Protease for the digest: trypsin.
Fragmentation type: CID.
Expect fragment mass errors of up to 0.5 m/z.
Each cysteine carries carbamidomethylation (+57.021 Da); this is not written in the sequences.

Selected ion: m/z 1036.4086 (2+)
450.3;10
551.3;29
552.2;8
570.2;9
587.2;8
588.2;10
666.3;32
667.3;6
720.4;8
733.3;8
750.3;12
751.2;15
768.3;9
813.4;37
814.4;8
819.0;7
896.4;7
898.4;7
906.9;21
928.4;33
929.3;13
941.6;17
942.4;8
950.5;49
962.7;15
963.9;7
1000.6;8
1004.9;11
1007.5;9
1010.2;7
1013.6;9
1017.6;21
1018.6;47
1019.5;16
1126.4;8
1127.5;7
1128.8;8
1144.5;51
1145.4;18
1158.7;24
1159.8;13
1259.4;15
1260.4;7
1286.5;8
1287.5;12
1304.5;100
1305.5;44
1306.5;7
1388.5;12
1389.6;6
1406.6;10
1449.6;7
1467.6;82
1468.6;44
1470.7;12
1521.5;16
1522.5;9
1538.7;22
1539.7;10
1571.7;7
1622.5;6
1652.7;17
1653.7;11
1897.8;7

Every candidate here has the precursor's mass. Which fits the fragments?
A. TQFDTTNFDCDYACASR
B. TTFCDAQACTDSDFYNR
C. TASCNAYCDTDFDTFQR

Choice C, TASCNAYCDTDFDTFQR. Ion types: b and y; matched: 1 for A, 2 for B and 18 for C.

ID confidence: firm, 99%
Annotation: 450.3 (y3) | 551.3 (y4) | 552.2 (y4 isotope) | 587.2 (b6-H2O) | 588.2 (b6-NH3) | 666.3 (y5) | 667.3 (y5 isotope) | 750.3 (b7-H2O) | 751.2 (b7-NH3) | 768.3 (b7) | 813.4 (y6) | 814.4 (y6 isotope) | 906.9 (y14^2+) | 928.4 (y7) | 929.3 (y7 isotope) | 941.6 (y15-H2O^2+) | 950.5 (y15^2+) | 1126.4 (b10-H2O or y9-H2O) | 1144.5 (y9) | 1145.4 (y9 isotope) | 1259.4 (b11) | 1260.4 (b11 isotope) | 1286.5 (y10-H2O) | 1287.5 (y10-NH3) | 1304.5 (y10) | 1305.5 (y10 isotope) | 1388.5 (b12-H2O) | 1406.6 (b12) | 1449.6 (y11-H2O) | 1467.6 (y11) | 1468.6 (y11 isotope) | 1521.5 (b13) | 1522.5 (b13 isotope) | 1538.7 (y12) | 1539.7 (y12 isotope) | 1622.5 (b14) | 1652.7 (y13) | 1653.7 (y13 isotope) | 1897.8 (b16)